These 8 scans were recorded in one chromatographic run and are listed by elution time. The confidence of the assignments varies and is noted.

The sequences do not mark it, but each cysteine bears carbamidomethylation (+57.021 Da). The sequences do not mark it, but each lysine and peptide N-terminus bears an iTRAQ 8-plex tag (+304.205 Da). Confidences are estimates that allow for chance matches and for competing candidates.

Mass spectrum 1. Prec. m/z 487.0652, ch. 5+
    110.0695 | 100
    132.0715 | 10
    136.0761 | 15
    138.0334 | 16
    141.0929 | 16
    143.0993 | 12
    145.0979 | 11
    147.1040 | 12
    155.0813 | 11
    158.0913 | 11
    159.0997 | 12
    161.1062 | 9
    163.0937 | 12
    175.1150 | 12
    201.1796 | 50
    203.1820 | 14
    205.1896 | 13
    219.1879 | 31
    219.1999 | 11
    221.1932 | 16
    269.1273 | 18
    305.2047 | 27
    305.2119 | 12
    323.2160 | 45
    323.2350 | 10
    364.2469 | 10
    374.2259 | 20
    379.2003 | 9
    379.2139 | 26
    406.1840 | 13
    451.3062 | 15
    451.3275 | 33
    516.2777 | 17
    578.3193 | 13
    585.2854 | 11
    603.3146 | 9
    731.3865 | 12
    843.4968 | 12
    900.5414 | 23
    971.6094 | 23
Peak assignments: 406.1840 y(6)^2; 900.5414 b(6); 158.0913 y(1)-17; 110.0695 immonium H; 305.2119 cleaved tag
Proposed sequence: LSPLNAVEHIQICESLFR as its M+1 isotope
Chance of being right: 50%
Observed mass: 2430.290 Da (M+1 peak)

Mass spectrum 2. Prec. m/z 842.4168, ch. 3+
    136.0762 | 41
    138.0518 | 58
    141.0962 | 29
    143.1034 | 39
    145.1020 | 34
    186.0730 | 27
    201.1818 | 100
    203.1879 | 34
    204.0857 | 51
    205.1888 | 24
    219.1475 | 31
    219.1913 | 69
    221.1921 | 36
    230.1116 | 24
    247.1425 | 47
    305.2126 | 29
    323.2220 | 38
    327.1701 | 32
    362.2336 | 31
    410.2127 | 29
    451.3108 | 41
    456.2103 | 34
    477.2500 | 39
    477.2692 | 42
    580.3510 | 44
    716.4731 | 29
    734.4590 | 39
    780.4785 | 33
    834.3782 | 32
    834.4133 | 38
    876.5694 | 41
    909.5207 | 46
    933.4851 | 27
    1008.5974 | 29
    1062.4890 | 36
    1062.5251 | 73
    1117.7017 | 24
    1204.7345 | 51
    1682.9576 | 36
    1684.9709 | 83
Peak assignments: 451.3108 y(1); 580.3510 y(2); 780.4785 y(4); 909.5207 y(5); 1008.5974 y(6); 362.2336 b(1); 477.2692 b(2); 834.3782 b(5); 1062.4890 b(7); 456.2103 internal-EPTQ; 305.2126 cleaved tag
Proposed sequence: GN(deam)NENVEPTQEVETVEK
Chance of being right: 65%
Close rivals: GNNEN(deam)VEPTQEVETVEK (20%); GNN(deam)ENVEPTQEVETVEK (15%)
Positional isomers that this scan does not fully resolve.
Protein match: SAP domain-containing protein (Ahy_B10g102140, A0A444X191)
Protein positions: 101-117
Taxon: Arachis hypogaea
Observed mass: 2524.229 Da

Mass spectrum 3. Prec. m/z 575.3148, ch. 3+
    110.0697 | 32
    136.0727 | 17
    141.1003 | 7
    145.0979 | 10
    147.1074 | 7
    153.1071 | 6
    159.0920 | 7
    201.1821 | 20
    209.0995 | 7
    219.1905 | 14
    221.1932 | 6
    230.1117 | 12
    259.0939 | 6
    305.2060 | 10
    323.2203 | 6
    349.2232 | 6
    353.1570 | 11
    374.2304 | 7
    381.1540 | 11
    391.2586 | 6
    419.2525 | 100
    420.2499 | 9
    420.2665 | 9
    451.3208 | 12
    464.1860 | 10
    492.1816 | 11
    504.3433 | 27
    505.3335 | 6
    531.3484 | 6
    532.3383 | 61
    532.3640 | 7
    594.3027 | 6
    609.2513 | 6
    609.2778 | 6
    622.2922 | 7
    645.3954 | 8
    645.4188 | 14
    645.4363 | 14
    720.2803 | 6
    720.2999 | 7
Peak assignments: none made
Proposed sequence: no reliable match
Observed mass: 1722.923 Da

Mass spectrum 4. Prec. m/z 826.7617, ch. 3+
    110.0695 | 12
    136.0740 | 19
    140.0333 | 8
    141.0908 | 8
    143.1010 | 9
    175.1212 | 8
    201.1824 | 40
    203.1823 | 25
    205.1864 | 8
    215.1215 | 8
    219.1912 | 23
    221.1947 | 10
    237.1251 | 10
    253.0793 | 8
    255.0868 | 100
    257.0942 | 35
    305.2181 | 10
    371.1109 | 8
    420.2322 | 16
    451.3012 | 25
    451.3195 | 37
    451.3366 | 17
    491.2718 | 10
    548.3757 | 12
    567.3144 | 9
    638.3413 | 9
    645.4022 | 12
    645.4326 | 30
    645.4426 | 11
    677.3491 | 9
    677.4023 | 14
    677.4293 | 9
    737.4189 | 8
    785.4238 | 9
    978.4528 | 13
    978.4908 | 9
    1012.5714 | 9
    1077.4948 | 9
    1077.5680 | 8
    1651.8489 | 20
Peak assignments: 451.3195 y(1); 548.3757 y(2); 645.4326 y(3); 420.2322 b(1); 491.2718 b(2); 677.3491 b(3); 978.4528 b(6); 1077.4948 b(7)
Proposed sequence: DAWEDGVIGTNCPIPPK as its M+1 isotope
Chance of being right: 75%
Close rivals: DAWEDGVIGTN(deam)CPIPPK (25%)
The 1 Da shift has two readings: isotope or deamidation.
Observed mass: 2477.263 Da (M+1 peak)

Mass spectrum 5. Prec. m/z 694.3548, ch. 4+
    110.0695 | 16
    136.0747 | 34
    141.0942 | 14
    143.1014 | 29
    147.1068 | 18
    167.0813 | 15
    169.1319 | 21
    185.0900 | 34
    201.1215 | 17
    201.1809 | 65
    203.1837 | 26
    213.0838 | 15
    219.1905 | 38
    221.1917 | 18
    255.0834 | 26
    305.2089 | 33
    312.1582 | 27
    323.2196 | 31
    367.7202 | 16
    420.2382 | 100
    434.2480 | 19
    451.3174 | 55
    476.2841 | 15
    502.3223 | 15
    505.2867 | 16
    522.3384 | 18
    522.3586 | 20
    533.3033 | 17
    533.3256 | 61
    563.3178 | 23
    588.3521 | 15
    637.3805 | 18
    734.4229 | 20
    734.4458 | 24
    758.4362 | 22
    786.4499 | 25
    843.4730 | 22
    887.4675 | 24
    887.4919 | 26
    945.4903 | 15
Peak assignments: 588.3521 y(5); 786.4499 y(7); 843.4730 y(8); 476.2841 b(2); 563.3178 b(3); 945.4903 b(7)
Proposed sequence: GNSPVEGVVTLTQDDN(deam)GPTTVNVR
Chance of being right: 35%
Close rivals: GNSPVEGVVTLTQDDNGPTTVNVR as its M+1 isotope (30%)
The 1 Da shift has two readings: isotope or deamidation.
Observed mass: 2773.390 Da

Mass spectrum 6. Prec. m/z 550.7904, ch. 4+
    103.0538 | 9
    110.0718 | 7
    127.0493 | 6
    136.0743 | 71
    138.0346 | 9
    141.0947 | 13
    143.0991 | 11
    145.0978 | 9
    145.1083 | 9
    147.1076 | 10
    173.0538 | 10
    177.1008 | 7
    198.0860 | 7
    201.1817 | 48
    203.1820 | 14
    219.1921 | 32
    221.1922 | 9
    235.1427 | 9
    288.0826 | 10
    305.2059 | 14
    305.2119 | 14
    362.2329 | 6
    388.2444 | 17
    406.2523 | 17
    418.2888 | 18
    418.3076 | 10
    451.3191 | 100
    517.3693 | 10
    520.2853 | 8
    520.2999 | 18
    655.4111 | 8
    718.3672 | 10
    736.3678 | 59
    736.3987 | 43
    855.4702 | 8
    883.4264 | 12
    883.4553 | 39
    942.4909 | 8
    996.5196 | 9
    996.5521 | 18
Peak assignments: 451.3191 y(1); 655.4111 y(3); 942.4909 y(6); 406.2523 b(1); 520.2999 b(2); 736.3678 b(4); 883.4553 b(5); 996.5196 b(6); 718.3672 b(4)-18; 173.0538 internal-N(deam)G; 288.0826 internal-N(deam)GD; 136.0743 immonium Y; 305.2119 cleaved tag
Proposed sequence: TNTDFLVYN(deam)GDGFK
Chance of being right: 55%
Close rivals: TNTDFLVYNGDGFK as its M+1 isotope (30%)
The 1 Da shift has two readings: isotope or deamidation.
Observed mass: 2199.132 Da

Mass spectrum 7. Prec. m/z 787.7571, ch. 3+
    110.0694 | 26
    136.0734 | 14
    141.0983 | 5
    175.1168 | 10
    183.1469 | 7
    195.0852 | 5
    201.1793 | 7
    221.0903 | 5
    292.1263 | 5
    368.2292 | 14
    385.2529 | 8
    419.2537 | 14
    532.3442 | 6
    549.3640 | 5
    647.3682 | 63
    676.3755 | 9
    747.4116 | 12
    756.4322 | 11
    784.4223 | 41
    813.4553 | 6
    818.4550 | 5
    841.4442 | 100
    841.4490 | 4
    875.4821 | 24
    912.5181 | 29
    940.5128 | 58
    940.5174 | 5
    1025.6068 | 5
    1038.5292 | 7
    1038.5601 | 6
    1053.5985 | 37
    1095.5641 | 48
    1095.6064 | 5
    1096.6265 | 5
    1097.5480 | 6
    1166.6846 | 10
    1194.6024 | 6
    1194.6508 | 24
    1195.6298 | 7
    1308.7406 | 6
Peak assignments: 175.1168 y(1); 385.2529 y(3); 676.3755 y(6); 747.4116 y(7); 818.4550 y(8); 875.4821 y(9); 1038.5292 y(10); 1095.5641 y(11); 419.2537 b(1); 532.3442 b(2); 647.3682 b(3); 784.4223 b(4); 841.4490 b(5); 940.5174 b(6); 1053.5985 b(7); 1166.6846 b(8); 368.2292 y(3)-17; 756.4322 a(4); 813.4553 a(5); 912.5181 a(6); 1025.6068 a(7); 221.0903 internal-GY; 110.0694 immonium H; 136.0734 immonium Y
Proposed sequence: NLDHGVLLVGYGAAGYAPIR as its M+1 isotope
Chance of being right: 90%
Mods: only the fixed ones
Elemental formula: C101[13C]7H170N29[15N]O29
Theoretical neutral mass: 2359.2955 Da
Protein match: Cysteine proteinase (Ahy_B06g079858, A0A444YGD5)
Protein positions: 290-309
Taxon: Arachis hypogaea
Observed mass: 2360.249 Da (M+1 peak)
Stretches of unproven order: G15-A17, P18-I19

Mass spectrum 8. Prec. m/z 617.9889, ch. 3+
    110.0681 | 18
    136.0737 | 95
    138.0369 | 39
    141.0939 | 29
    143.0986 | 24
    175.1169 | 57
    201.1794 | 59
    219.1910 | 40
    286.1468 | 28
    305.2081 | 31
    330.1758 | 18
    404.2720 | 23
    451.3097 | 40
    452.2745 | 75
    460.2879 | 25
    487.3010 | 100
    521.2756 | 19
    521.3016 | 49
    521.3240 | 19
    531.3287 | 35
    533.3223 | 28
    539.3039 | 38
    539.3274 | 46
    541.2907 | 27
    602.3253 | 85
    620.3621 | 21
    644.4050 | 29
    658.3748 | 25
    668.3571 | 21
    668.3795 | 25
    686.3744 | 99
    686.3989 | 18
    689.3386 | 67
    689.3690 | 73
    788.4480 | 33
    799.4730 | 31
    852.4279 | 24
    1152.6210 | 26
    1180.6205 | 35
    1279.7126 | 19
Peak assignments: 175.1169 y(1); 487.3010 y(4); 602.3253 y(5); 689.3690 y(6); 852.4279 y(7); 452.2745 b(1); 539.3039 b(2); 686.3744 b(3); 799.4730 b(4); 286.1468 y(2)-17; 521.3016 b(2)-18; 668.3795 b(3)-18; 658.3748 a(3); 136.0737 immonium Y
Proposed sequence: FSFLSNYSN(deam)AIQR
Chance of being right: 98%
Mods: deamidation on N9
Elemental formula: C77[13C]7H126N21[15N]O25
Theoretical neutral mass: 1850.9470 Da
Observed mass: 1850.945 Da
Stretches of unproven order: S5-N6, A10-Q12

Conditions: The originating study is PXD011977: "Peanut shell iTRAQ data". Source organism: Arachis hypogaea. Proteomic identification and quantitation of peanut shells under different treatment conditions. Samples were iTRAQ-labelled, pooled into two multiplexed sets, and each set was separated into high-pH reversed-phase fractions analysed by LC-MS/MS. Sample conditions: run type: fraction series; material: shell; extract: high-pH reversed-phase peptide fraction; itraq channels: mixed treatment conditions. The enzyme used for digestion was trypsin. Instrument used: TripleTOF 5600.